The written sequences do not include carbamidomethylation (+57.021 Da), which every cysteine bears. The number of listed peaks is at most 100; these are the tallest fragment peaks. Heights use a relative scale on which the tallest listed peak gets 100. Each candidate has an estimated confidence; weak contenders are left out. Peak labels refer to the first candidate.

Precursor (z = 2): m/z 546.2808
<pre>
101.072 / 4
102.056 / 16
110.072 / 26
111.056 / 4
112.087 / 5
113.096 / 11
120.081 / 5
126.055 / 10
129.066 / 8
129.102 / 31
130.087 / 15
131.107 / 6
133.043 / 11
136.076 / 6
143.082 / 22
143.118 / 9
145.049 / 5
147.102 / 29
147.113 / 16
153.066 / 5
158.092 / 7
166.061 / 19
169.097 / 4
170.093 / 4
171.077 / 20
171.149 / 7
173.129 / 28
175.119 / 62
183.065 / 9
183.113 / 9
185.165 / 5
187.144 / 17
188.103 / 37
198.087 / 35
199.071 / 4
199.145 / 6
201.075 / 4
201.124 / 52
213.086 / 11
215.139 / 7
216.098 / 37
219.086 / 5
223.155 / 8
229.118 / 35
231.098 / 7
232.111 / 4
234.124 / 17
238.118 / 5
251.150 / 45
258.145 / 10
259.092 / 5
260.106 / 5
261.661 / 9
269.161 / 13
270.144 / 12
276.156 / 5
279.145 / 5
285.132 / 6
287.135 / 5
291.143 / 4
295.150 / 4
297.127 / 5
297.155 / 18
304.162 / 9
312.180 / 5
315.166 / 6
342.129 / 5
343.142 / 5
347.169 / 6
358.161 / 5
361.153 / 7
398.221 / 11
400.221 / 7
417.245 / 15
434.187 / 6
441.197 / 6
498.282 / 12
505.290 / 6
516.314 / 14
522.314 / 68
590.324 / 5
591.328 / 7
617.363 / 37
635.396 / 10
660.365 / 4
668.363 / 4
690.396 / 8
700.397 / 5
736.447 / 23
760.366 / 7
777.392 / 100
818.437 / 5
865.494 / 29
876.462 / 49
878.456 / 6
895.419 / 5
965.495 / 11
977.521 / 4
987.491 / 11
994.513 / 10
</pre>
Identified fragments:
175.119: y1
304.162: y2
417.245: y3
516.314: y4
617.363: y5
777.392: y6
876.462: y7
216.098: b2
315.166: b3
158.092: y1-NH3
287.135: y2-NH3
400.221: y3-NH3
760.366: y6-NH3
198.087: b2-H2O
199.071: b2-NH3
297.155: b3-H2O
188.103: a2
343.142: internal TVC-H2O
361.153: internal TVC
102.056: imm(E)
112.087: imm(R-NH3)
133.043: imm(C(cam))
ID: NTVCTVLER, 0.99
Mods: only the fixed ones
Molecular formula: C44H78N14O16S
Calculated mass: 1090.5441 Da
Mass error: +2.7 ppm
Protein match: Dynein regulatory complex subunit 7 (CHLRE_14g612700v5, A0A2K3CXC4)
Organism: Chlamydomonas reinhardtii

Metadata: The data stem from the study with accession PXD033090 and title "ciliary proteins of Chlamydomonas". The sample was obtained from Chlamydomonas reinhardtii. Conditions of this sample: strain: 21gr (CC-1690, mt+); genotype: wild type; material: cilia. The peptides result from digestion with trypsin. Fragmentation by HCD; spectra measured on Q Exactive HF.